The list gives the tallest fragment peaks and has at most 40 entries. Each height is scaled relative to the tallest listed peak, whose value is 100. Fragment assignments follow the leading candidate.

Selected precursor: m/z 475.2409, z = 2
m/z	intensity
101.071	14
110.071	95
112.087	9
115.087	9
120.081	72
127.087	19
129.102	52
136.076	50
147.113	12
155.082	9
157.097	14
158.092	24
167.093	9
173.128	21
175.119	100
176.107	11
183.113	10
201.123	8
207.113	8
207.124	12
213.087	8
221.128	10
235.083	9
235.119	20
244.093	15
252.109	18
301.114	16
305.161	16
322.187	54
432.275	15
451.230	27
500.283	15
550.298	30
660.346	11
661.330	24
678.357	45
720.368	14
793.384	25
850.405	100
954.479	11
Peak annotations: 175.119 (y1), 322.187 (y2), 451.230 (y3), 550.298 (y4), 678.357 (y5), 793.384 (y6), 850.405 (y7), 157.097 (b2), 158.092 (y1-NH3), 305.161 (y2-NH3), 660.346 (y5-H2O), 661.330 (y5-NH3), 129.102 (a2), 244.093 (internal DQ), 301.114 (internal GDQ), 101.071 (imm(Q)), 112.087 (imm(R-NH3)), 120.081 (imm(F))
Interpretation: VGDQVEFR, very high, 99%
Modified residues: none | Elemental formula: C41H64N12O14 | Mass error: +0.8 ppm | Share of listed intensity explained: 62% | Backbone bonds with an ion: 7 of 7 | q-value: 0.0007 | Source protein: Integrin beta (O3P69_015754, A0AAW0T8G8) | Residues: 261-268 | Protein's organism: Scylla paramamosain

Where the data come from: Sample from Scylla paramamosain. Protein cleavage by trypsin. Peptides were fragmented with HCD and the spectra were recorded on Orbitrap Fusion Lumos.